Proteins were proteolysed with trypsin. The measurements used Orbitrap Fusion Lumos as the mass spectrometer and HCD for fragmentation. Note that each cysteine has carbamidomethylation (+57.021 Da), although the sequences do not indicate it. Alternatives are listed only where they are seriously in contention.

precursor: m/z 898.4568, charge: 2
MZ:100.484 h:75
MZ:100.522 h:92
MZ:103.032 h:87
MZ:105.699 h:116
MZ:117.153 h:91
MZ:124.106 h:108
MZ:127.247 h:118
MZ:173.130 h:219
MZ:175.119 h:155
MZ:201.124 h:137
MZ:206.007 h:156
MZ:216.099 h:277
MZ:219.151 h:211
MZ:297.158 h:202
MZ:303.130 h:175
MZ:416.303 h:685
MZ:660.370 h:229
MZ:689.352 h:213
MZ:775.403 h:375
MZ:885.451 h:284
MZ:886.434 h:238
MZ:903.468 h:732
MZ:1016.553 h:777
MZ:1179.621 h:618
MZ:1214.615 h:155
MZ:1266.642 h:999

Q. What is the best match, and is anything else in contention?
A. {"VTNSQSYLQDEDLRK": 0.99}

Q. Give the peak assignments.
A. 1266.642 = y10, 1016.553 = y8, 903.468 = y7, 416.303 = y3, 1179.621 = y9, 775.403 = y6, 885.451 = y7-H2O, 216.099 = int. TN, 886.434 = y7-NH3, 660.370 = y5, 173.130 = a2, 689.352 = y11-NH3++, 297.158 = b3-H2O, 201.124 = b2